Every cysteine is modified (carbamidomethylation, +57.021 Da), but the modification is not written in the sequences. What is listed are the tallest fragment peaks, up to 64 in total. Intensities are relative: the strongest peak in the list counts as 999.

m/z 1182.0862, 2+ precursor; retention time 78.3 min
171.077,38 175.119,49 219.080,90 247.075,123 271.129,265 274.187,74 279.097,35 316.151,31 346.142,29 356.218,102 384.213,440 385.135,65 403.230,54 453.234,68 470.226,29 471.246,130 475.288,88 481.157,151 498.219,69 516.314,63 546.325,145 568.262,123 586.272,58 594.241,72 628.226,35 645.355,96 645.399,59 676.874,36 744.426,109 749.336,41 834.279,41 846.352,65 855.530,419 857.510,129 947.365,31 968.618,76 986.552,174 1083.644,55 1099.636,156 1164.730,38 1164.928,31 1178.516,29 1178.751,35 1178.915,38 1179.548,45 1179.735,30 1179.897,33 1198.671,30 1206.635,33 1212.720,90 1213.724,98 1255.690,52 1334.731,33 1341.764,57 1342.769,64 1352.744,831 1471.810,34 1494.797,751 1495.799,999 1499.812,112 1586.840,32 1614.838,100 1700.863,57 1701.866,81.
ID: (fo)-ELLSDYDFPGDDIPIVAGSALK
Confidence: 0.90
Molecular formula: C107H163N23O37 | Bonds covered: 15 of 21 | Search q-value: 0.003 | Source protein: Elongation factor Tu (tuf, P74227) | Protein positions: 156-177 | Neutral mass: 2362.158 Da | Stretches of unproven order: E1-L2, P14-I15, G18-K22
Ions assigned: {"b2": 271.129, "internal DY": 279.097, "internal LSD": 316.151, "a3": 356.218, "b3": 384.213, "internal PGDD": 385.135, "b4-H2O": 453.234, "b4": 471.246, "y5": 475.288, "internal SDYD": 481.157, "internal PGDDI": 498.219, "y6": 546.325, "b5-H2O": 568.262, "b5": 586.272, "y7": 645.399, "y14^2+": 676.874, "b6": 749.336, "b7-H2O": 846.352, "y9": 855.530, "y10": 968.618, "y11": 1083.644, "y12": 1198.671, "y13": 1255.690, "y14-H2O": 1334.731, "y14": 1352.744, "y15": 1499.812, "y16": 1614.838}

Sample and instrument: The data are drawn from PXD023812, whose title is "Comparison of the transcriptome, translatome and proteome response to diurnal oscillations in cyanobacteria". Sample: Synechocystis sp. PCC 6803 substr. GT-I. Experimental condition: strain: PCC 6803 substrain GT-I; material: cells; medium: BG-11; setting: turbidostat photobioreactor, artificial day-night light regime, 7% CO2. Cleavage enzyme: trypsin. MS instrument: Q Exactive HF | fragmentation: HCD.